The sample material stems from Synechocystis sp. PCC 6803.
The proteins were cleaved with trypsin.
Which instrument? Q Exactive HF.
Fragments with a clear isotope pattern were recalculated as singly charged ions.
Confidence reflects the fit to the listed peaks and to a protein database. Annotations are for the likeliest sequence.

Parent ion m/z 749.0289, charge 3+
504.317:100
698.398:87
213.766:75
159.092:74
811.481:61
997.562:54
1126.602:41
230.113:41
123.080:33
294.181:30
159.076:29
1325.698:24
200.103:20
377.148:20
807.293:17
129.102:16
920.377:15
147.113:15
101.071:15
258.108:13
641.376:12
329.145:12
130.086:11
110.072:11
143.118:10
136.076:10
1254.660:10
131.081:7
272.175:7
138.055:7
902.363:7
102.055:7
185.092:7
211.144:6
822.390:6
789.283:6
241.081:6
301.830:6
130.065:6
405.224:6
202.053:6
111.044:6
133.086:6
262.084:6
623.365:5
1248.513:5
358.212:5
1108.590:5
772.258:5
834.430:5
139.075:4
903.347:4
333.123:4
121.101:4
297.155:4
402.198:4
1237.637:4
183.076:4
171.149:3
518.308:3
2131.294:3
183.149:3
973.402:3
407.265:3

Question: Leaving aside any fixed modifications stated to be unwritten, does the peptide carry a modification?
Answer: Yes, record oxidation on M4.

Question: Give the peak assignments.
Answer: y1 (147.113); y2 (294.181); y3 (407.265); y4 (504.317); y5 (641.376); y6 (698.398); y7 (811.481); y8 (997.562); y9 (1126.602); y10 (1254.660); y11 (1325.698); y15(2+) (834.430); b2 (159.076); b3 (230.113); b4 (377.148); b9 (807.293); b10 (920.377); b13 (1248.513); y1-18 (129.102); y1-17 (130.086); y9-18 (1108.590); y10-17 (1237.637); b9-18 (789.283); b10-18 (902.363); b10-17 (903.347); b11-18 (973.402); a2 (131.081); int PI-28 (183.149); int AQ (200.103); int PI (211.144); int QE (258.108); int M[Oxidation]N (262.084); int AQE (329.145); int AM[Oxidation]N (333.123); int PIF (358.212); int IGHP (405.224); imm Q (101.071); imm E (102.055); imm H (110.072); imm W (159.092)

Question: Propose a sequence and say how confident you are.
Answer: TGAM[Oxidation]NSGDGIAQEWIGHPIFK - high

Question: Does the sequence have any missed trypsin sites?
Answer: It has none.